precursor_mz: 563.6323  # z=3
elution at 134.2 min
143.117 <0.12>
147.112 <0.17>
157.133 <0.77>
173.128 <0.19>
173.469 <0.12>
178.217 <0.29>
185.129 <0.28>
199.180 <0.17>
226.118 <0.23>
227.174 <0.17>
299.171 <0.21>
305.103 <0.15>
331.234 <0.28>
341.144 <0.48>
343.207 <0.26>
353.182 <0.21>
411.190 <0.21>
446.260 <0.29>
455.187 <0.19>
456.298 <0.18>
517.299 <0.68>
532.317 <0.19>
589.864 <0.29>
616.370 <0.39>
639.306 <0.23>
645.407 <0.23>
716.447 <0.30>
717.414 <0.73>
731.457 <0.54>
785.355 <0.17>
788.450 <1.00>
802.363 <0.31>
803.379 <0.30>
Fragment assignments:
y1: 147.112
a2: 157.133
b2: 185.129
PQ internal: 226.118
b3: 299.171
y3: 331.234
PQD internal: 341.144
y4: 446.260
NPQD internal: 455.187
y5: 517.299
y6: 616.370
b6: 639.306
y7: 717.414
b7-NH3: 785.355
y8: 788.450
b7: 802.363
Interpretation: ALNPQDYVATVADALK 99%
Theoretical neutral mass: 1687.8781 Da
Mass error: -1.8 ppm
Intensity explained: 62%
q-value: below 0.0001
From protein: Solute carrier family 12 member 9 (SLC12A9, Q9BXP2)
Protein positions: 677-692
Organism: Homo sapiens

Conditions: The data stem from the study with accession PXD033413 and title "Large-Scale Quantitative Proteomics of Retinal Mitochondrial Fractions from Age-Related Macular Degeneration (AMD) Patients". Origin (species): Homo sapiens. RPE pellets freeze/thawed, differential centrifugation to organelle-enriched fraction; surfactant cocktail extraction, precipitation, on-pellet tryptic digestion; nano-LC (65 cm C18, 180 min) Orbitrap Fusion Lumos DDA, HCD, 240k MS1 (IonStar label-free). Experimental condition: material: retinal pigment epithelium, organelle-enriched fraction; clinical group: early AMD (Minnesota Grading System stage 2). Cleavage enzyme: trypsin. Recorded on Orbitrap Fusion Lumos.